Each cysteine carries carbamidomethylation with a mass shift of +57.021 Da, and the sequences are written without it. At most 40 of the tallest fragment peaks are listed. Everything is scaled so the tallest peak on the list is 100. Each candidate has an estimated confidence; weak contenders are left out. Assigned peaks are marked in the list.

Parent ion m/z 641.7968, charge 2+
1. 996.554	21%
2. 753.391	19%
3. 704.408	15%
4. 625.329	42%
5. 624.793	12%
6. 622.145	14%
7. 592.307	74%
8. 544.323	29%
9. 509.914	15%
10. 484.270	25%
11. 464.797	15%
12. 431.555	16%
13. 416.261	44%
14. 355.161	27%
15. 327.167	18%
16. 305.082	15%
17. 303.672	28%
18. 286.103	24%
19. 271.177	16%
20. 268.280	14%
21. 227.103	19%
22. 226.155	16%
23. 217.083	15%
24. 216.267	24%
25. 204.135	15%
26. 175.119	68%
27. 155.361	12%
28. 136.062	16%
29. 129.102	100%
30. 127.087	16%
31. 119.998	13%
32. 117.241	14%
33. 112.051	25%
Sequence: unassigned

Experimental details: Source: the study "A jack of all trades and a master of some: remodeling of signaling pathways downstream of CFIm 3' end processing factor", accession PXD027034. Derived from Homo sapiens. Sample conditions: material: cultured cells (cell line). MS/MS acquired on Q Exactive HF.